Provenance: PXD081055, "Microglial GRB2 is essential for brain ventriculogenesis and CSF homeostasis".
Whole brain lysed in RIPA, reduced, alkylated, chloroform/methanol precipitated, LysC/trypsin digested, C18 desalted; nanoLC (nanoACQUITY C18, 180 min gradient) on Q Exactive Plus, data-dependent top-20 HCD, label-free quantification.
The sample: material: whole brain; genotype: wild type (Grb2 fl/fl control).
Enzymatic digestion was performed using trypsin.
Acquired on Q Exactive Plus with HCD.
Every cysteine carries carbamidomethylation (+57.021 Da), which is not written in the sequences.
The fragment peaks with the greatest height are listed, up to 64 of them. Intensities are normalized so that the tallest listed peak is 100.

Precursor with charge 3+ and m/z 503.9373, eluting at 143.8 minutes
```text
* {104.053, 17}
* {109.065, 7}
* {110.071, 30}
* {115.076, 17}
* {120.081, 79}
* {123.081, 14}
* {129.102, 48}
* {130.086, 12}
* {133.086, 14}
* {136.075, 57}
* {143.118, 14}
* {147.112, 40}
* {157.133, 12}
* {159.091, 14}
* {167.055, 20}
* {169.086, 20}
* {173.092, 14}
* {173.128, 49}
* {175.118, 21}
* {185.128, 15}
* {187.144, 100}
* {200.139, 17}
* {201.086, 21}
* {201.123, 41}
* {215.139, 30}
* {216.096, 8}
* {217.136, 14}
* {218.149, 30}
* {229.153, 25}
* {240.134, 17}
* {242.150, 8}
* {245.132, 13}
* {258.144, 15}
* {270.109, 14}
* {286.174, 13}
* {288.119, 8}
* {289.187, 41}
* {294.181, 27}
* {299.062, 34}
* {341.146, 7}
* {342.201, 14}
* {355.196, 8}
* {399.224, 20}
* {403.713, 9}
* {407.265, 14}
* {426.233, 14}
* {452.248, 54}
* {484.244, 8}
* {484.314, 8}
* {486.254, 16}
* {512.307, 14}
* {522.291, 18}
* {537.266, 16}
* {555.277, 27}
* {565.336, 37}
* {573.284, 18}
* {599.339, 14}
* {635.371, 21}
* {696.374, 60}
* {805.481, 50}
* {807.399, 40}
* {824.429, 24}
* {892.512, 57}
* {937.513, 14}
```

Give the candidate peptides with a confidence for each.
TLAESALQMLYAAK 99%

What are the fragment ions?
- 147.112: y1
- 218.149: y2
- 289.187: y3
- 452.248: y4
- 565.336: y5
- 696.374: y6
- 824.429: y7
- 937.513: y8
- 215.139: b2
- 286.174: b3
- 573.284: b6
- 129.102: y1-H2O
- 130.086: y1-NH3
- 200.139: y2-H2O
- 201.123: y2-NH3
- 807.399: y7-NH3
- 484.244: b5-H2O
- 555.277: b6-H2O
- 187.144: a2
- 157.133: internal-LA-CO
- 173.092: internal-AE-CO
- 185.128: internal-LA
- 201.086: internal-AE
- 217.136: internal-ML-CO
- 242.150: internal-LQ
- 245.132: internal-ML
- 270.109: internal-AES-H2O
- 288.119: internal-AES
- 104.053: immonium M
- 136.075: immonium Y

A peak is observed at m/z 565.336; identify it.
The peak at m/z 565.336 comes from y5, that is, the last 5 residues (LYAAK), charge 1+.

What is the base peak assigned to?
Peak m/z 187.144 -> a2: the first 2 residues (TL), charge 1+, minus CO.

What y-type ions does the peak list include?
y1, y2, y3, y4, y5, y6, y7 and y8.

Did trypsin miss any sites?
Zero missed sites.